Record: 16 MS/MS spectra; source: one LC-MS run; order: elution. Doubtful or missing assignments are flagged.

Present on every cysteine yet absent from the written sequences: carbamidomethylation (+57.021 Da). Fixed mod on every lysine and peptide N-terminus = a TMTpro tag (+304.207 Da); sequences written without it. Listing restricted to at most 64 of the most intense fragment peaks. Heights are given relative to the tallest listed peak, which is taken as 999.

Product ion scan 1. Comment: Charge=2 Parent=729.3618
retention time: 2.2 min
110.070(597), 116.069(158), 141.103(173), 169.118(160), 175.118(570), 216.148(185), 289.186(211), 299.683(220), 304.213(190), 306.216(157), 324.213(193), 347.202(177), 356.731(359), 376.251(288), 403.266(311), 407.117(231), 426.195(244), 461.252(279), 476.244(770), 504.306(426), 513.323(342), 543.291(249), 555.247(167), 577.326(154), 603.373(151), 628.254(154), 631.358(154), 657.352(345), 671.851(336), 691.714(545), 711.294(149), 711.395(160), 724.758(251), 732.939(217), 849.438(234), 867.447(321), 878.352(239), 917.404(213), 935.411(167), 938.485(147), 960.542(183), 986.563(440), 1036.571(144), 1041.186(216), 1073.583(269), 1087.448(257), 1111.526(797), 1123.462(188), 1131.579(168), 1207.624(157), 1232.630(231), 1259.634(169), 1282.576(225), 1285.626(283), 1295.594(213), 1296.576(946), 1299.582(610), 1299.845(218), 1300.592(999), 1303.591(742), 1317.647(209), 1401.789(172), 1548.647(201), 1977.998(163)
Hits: unassigned
Neutral mass: 1456.709 Da

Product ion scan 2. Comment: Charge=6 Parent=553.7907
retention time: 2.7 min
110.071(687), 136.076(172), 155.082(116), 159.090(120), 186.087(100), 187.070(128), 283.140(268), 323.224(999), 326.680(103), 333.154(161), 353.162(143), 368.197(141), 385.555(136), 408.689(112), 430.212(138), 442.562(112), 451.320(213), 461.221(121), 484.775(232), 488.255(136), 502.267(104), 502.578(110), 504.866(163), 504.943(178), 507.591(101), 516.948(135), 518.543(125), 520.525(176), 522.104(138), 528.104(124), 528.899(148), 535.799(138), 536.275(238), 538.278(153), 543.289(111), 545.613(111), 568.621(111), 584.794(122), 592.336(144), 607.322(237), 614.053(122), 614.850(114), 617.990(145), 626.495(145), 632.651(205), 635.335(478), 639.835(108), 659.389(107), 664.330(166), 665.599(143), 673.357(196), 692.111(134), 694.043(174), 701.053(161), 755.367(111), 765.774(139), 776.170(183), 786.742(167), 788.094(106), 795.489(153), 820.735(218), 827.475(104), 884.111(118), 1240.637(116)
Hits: unidentified
Neutral mass: 3316.701 Da

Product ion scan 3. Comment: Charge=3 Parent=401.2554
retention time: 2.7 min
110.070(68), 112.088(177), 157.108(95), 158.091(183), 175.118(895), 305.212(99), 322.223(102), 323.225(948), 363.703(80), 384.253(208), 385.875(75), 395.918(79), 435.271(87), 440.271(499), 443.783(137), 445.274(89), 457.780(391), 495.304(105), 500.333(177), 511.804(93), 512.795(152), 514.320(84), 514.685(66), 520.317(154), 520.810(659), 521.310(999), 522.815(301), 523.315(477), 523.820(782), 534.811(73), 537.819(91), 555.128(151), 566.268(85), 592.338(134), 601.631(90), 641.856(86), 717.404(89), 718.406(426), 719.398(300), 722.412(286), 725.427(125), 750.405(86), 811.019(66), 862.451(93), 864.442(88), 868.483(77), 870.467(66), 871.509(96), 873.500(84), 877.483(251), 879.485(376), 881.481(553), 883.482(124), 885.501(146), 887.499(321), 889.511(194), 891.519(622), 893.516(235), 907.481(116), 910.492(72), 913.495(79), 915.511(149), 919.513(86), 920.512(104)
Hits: none found
Neutral mass: 1200.744 Da

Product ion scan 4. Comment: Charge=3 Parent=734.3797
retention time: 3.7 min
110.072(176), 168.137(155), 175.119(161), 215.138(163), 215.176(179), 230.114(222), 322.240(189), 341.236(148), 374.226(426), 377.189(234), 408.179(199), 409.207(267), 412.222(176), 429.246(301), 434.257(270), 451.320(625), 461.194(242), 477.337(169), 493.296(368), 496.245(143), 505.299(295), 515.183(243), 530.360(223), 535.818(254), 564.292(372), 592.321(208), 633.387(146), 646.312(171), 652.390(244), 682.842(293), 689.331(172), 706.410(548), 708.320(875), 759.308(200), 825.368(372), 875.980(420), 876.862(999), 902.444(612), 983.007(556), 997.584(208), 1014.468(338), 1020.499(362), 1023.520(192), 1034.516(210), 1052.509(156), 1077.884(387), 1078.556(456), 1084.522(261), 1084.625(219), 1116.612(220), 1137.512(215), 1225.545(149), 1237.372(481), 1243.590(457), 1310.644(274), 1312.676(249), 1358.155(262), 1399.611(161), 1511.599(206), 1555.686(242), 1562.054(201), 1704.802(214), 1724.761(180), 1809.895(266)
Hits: not identified
Neutral mass: 2200.117 Da

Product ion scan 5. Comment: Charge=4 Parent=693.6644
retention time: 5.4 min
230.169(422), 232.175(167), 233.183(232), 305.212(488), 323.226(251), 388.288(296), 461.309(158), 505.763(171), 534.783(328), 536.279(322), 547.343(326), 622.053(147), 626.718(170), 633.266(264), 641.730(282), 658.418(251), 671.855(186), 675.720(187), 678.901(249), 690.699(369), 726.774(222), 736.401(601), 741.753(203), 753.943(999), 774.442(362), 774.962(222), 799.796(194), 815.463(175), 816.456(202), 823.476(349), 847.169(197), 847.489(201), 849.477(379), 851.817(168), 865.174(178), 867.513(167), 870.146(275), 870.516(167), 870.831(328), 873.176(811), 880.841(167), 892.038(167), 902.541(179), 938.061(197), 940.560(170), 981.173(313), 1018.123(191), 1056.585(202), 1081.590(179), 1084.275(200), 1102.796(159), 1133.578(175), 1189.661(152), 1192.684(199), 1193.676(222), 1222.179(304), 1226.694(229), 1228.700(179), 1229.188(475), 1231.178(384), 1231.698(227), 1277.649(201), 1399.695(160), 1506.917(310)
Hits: no confident match
Neutral mass: 2770.628 Da

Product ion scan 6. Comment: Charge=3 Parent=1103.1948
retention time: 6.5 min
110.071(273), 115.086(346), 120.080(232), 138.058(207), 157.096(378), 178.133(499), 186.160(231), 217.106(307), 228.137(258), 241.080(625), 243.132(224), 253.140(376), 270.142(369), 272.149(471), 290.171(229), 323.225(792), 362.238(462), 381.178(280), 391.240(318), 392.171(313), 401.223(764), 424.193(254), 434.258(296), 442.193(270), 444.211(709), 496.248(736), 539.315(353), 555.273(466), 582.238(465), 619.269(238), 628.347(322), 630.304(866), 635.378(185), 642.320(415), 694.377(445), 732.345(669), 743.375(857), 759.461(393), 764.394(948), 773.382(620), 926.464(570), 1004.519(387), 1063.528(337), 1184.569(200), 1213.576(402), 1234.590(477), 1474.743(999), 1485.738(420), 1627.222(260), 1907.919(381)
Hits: unknown
Neutral mass: 3306.563 Da

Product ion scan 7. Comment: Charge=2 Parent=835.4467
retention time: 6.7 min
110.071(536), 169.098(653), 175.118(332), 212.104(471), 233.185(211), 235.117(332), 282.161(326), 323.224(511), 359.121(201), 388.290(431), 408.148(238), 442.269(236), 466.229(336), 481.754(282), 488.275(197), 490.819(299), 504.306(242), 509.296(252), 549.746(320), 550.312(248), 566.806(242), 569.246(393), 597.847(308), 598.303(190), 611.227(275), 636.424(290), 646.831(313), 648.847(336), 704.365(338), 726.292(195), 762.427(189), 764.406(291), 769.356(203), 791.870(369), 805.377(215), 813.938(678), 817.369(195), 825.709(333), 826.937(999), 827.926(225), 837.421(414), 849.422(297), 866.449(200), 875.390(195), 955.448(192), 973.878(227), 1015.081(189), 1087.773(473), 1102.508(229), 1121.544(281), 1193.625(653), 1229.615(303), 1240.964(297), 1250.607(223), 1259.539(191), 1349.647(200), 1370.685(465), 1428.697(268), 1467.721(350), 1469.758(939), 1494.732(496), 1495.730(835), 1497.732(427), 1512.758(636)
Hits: no reliable match
Neutral mass: 1668.879 Da

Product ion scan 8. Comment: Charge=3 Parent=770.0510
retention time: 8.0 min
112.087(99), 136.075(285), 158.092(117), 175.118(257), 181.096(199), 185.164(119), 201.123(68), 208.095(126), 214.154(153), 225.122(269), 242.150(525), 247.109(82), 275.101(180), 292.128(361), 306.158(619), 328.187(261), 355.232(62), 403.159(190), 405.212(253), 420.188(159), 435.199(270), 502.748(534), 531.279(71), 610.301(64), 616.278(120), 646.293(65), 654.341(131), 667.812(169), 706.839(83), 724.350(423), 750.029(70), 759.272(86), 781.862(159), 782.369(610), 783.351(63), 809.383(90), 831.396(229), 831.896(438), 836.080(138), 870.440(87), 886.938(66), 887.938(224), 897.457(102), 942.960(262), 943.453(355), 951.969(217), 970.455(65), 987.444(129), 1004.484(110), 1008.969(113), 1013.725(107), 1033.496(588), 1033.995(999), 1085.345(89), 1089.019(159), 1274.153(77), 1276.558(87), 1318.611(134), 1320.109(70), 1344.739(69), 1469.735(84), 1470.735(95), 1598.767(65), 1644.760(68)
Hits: no confident match
Neutral mass: 2307.131 Da

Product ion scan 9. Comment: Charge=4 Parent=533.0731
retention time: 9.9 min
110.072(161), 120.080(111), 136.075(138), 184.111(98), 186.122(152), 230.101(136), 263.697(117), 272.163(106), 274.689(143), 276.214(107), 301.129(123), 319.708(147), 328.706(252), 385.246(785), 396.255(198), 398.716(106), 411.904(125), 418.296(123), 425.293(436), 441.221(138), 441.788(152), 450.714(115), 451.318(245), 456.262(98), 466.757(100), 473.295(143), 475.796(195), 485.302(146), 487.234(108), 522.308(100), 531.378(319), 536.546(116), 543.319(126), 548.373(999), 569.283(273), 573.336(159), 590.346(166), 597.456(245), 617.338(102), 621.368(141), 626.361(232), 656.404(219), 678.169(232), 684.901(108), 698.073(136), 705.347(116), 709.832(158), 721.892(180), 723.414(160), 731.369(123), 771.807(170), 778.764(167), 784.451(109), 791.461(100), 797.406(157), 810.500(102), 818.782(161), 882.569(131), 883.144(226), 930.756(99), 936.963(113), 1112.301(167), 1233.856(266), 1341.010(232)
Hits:
1) HTIIISWGGVNVPK 0.99
Backbone bonds with an ion: 8 of 13 | Source protein: Filamin-C (FLNC, Q14315) | Location: 738-751 | Organism: Homo sapiens | Neutral mass: 2128.263 Da
Annotated peaks:
110.072(161) "immonium H", 120.080(111) "n/a", 136.075(138) "n/a", 184.111(98) "n/a", 186.122(152) "n/a", 230.101(136) "n/a", 263.697(117) "n/a", 272.163(106) "b2++", 274.689(143) "y2++", 276.214(107) "n/a", 301.129(123) "int WGG", 319.708(147) "n/a", 328.706(252) "b3++", 385.246(785) "b4++", 396.255(198) "n/a", 398.716(106) "n/a", 411.904(125) "n/a", 418.296(123) "n/a", 425.293(436) "n/a", 441.221(138) "n/a", 441.788(152) "b5++", 450.714(115) "n/a", 451.318(245) "y1", 456.262(98) "n/a", 466.757(100) "n/a", 473.295(143) "n/a", 475.796(195) "n/a", 485.302(146) "b6++", 487.234(108) "n/a", 522.308(100) "n/a", 531.378(319) "n/a", 536.546(116) "n/a", 543.319(126) "b2", 548.373(999) "y2", 569.283(273) "n/a", 573.336(159) "n/a", 590.346(166) "n/a", 597.456(245) "n/a", 617.338(102) "n/a", 621.368(141) "n/a", 626.361(232) "b9-H2O++", 656.404(219) "b3", 678.169(232) "n/a", 684.901(108) "b10++", 698.073(136) "n/a", 705.347(116) "n/a", 709.832(158) "n/a", 721.892(180) "n/a", 723.414(160) "n/a", 731.369(123) "n/a", 771.807(170) "n/a", 778.764(167) "n/a", 784.451(109) "n/a", 791.461(100) "b12++", 797.406(157) "n/a", 810.500(102) "n/a", 818.782(161) "n/a", 882.569(131) "b5", 883.144(226) "n/a", 930.756(99) "n/a", 936.963(113) "n/a", 1112.301(167) "n/a", 1233.856(266) "n/a", 1341.010(232) "n/a"

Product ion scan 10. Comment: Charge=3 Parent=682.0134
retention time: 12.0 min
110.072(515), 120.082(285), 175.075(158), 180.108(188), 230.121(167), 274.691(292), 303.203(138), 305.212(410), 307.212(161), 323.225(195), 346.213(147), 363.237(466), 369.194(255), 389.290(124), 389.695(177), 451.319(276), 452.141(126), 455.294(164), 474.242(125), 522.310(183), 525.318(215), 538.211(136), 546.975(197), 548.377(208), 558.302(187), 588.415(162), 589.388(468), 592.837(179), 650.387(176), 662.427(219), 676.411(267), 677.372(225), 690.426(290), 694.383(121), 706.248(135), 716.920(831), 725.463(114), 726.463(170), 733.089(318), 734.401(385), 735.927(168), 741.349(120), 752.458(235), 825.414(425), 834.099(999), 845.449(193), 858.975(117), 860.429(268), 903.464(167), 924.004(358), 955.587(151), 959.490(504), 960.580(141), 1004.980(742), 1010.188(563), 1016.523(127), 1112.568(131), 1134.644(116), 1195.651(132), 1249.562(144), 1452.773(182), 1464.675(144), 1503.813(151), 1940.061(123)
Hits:
1) IGSNFQHMMMFAGLR 0.40
Neutral mass: 2043.018 Da
Annotated peaks:
110.072(515) "immonium H", 120.082(285) "immonium F", 175.075(158) "n/a", 180.108(188) "n/a", 230.121(167) "n/a", 274.691(292) "n/a", 303.203(138) "n/a", 305.212(410) "intact tag", 307.212(161) "n/a", 323.225(195) "n/a", 346.213(147) "n/a", 363.237(466) "n/a", 369.194(255) "n/a", 389.290(124) "n/a", 389.695(177) "n/a", 451.319(276) "n/a", 452.141(126) "n/a", 455.294(164) "n/a", 474.242(125) "n/a", 522.310(183) "n/a", 525.318(215) "n/a", 538.211(136) "n/a", 546.975(197) "n/a", 548.377(208) "n/a", 558.302(187) "n/a", 588.415(162) "n/a", 589.388(468) "n/a", 592.837(179) "n/a", 650.387(176) "n/a", 662.427(219) "n/a", 676.411(267) "n/a", 677.372(225) "n/a", 690.426(290) "n/a", 694.383(121) "y6", 706.248(135) "n/a", 716.920(831) "n/a", 725.463(114) "n/a", 726.463(170) "n/a", 733.089(318) "n/a", 734.401(385) "n/a", 735.927(168) "n/a", 741.349(120) "b10++", 752.458(235) "n/a", 825.414(425) "y7", 834.099(999) "n/a", 845.449(193) "n/a", 858.975(117) "n/a", 860.429(268) "n/a", 903.464(167) "n/a", 924.004(358) "n/a", 955.587(151) "n/a", 959.490(504) "n/a", 960.580(141) "n/a", 1004.980(742) "n/a", 1010.188(563) "n/a", 1016.523(127) "n/a", 1112.568(131) "n/a", 1134.644(116) "n/a", 1195.651(132) "n/a", 1249.562(144) "n/a", 1452.773(182) "n/a", 1464.675(144) "b10-NH3", 1503.813(151) "n/a", 1940.061(123) "n/a"

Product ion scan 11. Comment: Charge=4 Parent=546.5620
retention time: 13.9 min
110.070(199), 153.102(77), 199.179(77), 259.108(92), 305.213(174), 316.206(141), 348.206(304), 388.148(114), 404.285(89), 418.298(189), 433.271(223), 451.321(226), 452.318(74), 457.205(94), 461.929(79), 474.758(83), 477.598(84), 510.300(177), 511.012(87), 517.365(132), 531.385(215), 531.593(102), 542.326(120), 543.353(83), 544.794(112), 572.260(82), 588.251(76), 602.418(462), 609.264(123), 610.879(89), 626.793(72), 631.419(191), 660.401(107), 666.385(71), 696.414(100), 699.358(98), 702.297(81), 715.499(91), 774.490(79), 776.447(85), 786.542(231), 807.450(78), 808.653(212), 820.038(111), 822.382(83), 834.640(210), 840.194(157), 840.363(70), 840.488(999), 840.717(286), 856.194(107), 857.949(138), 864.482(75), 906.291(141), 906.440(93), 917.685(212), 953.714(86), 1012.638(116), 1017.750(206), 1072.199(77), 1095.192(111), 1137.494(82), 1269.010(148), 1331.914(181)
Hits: none found
Neutral mass: 2182.219 Da

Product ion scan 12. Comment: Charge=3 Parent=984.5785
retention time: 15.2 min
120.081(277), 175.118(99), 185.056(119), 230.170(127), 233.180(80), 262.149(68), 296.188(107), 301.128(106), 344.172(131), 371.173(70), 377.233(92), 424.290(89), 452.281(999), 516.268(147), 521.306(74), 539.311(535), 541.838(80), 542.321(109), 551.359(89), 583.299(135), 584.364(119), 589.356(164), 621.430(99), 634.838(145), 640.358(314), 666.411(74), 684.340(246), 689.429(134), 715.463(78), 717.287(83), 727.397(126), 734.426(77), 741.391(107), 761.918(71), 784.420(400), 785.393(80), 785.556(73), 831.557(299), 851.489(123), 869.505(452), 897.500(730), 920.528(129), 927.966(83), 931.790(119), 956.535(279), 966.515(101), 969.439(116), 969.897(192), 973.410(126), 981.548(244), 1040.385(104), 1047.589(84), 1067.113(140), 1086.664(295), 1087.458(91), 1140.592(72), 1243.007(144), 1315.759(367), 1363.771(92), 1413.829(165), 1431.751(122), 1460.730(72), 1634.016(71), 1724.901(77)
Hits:
1) FVDDTFQAILSVNRPIPIAVK 0.60
Neutral mass: 2950.714 Da
Annotated peaks:
120.081(277) "immonium F", 175.118(99) "n/a", 185.056(119) "n/a", 230.170(127) "n/a", 233.180(80) "n/a", 262.149(68) "n/a", 296.188(107) "n/a", 301.128(106) "n/a", 344.172(131) "n/a", 371.173(70) "n/a", 377.233(92) "n/a", 424.290(89) "a1", 452.281(999) "b1", 516.268(147) "n/a", 521.306(74) "n/a", 539.311(535) "n/a", 541.838(80) "n/a", 542.321(109) "n/a", 551.359(89) "b2", 583.299(135) "n/a", 584.364(119) "n/a", 589.356(164) "n/a", 621.430(99) "y3", 634.838(145) "n/a", 640.358(314) "n/a", 666.411(74) "n/a", 684.340(246) "n/a", 689.429(134) "n/a", 715.463(78) "n/a", 717.287(83) "n/a", 727.397(126) "n/a", 734.426(77) "n/a", 741.391(107) "n/a", 761.918(71) "n/a", 784.420(400) "n/a", 785.393(80) "n/a", 785.556(73) "n/a", 831.557(299) "y5", 851.489(123) "n/a", 869.505(452) "n/a", 897.500(730) "n/a", 920.528(129) "n/a", 927.966(83) "n/a", 931.790(119) "n/a", 956.535(279) "n/a", 966.515(101) "n/a", 969.439(116) "n/a", 969.897(192) "n/a", 973.410(126) "n/a", 981.548(244) "n/a", 1040.385(104) "n/a", 1047.589(84) "n/a", 1067.113(140) "n/a", 1086.664(295) "n/a", 1087.458(91) "n/a", 1140.592(72) "n/a", 1243.007(144) "n/a", 1315.759(367) "n/a", 1363.771(92) "n/a", 1413.829(165) "n/a", 1431.751(122) "n/a", 1460.730(72) "n/a", 1634.016(71) "n/a", 1724.901(77) "n/a"

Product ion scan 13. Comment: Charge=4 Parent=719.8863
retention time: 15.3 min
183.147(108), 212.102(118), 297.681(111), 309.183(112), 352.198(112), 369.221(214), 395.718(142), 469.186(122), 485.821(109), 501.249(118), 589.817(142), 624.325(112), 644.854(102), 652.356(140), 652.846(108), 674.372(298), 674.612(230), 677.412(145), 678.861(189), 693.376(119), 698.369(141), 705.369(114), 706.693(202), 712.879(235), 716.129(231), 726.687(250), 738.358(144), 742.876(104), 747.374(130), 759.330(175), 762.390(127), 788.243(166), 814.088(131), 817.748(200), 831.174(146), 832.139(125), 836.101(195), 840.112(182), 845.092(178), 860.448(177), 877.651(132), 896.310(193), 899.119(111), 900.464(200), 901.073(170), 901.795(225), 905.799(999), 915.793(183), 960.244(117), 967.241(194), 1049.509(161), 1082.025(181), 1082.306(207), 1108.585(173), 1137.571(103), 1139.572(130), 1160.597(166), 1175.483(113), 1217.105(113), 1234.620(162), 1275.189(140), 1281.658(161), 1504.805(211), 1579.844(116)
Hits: no reliable match
Neutral mass: 2875.516 Da

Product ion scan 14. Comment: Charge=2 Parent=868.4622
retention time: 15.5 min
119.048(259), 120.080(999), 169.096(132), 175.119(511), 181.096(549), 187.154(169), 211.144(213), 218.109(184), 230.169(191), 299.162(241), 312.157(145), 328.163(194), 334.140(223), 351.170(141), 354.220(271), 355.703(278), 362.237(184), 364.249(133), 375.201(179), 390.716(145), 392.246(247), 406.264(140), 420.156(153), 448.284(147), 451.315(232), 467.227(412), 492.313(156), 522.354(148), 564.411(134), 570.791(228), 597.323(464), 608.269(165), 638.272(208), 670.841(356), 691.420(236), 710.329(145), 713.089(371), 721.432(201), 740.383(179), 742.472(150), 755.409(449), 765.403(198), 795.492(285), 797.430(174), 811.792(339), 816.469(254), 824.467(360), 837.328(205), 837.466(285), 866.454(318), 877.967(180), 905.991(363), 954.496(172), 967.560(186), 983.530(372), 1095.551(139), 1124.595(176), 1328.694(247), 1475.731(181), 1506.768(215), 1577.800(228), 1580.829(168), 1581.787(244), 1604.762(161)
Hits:
1) SIINFFVECFR 0.90
Backbone bonds with an ion: 3 of 10 | Source protein: A-type potassium channel modulatory protein DPP6 (DPP6, P42658) | Location: 838-848 | Organism: Homo sapiens | Neutral mass: 1734.910 Da
Annotated peaks:
119.048(259) "n/a", 120.080(999) "immonium F", 169.096(132) "n/a", 175.119(511) "y1", 181.096(549) "n/a", 187.154(169) "n/a", 211.144(213) "n/a", 218.109(184) "n/a", 230.169(191) "n/a", 299.162(241) "n/a", 312.157(145) "n/a", 328.163(194) "n/a", 334.140(223) "n/a", 351.170(141) "n/a", 354.220(271) "n/a", 355.703(278) "n/a", 362.237(184) "n/a", 364.249(133) "a1", 375.201(179) "n/a", 390.716(145) "n/a", 392.246(247) "b1", 406.264(140) "n/a", 420.156(153) "n/a", 448.284(147) "n/a", 451.315(232) "n/a", 467.227(412) "n/a", 492.313(156) "n/a", 522.354(148) "n/a", 564.411(134) "n/a", 570.791(228) "n/a", 597.323(464) "n/a", 608.269(165) "n/a", 638.272(208) "n/a", 670.841(356) "n/a", 691.420(236) "n/a", 710.329(145) "y5", 713.089(371) "n/a", 721.432(201) "n/a", 740.383(179) "n/a", 742.472(150) "n/a", 755.409(449) "n/a", 765.403(198) "n/a", 795.492(285) "n/a", 797.430(174) "n/a", 811.792(339) "n/a", 816.469(254) "n/a", 824.467(360) "n/a", 837.328(205) "n/a", 837.466(285) "n/a", 866.454(318) "n/a", 877.967(180) "n/a", 905.991(363) "n/a", 954.496(172) "n/a", 967.560(186) "n/a", 983.530(372) "n/a", 1095.551(139) "n/a", 1124.595(176) "n/a", 1328.694(247) "n/a", 1475.731(181) "n/a", 1506.768(215) "n/a", 1577.800(228) "n/a", 1580.829(168) "n/a", 1581.787(244) "n/a", 1604.762(161) "n/a"

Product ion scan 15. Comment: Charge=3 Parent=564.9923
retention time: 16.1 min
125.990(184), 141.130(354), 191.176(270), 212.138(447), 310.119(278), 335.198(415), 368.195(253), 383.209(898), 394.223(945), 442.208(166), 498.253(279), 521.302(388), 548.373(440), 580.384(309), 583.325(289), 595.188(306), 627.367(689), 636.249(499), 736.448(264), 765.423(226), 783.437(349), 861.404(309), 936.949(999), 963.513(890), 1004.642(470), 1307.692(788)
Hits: no reliable match
Neutral mass: 1691.955 Da

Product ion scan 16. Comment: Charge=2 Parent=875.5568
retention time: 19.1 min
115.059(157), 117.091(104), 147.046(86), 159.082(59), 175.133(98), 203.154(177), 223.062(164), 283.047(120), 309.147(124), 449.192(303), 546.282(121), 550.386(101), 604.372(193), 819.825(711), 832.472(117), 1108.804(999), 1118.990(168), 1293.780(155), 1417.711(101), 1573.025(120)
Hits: unidentified
Neutral mass: 1749.099 Da

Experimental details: Species: Homo sapiens. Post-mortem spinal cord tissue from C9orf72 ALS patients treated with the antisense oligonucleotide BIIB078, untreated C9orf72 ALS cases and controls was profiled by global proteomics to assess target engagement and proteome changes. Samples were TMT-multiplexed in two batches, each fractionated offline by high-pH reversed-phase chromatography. Experimental condition: run type: fraction series; material: spinal cord tissue; extract: high-pH reversed-phase peptide fraction; fraction: 43. Proteins were proteolysed with trypsin. Mass spectrometer: Orbitrap Astral. Fragmentation method: HCD.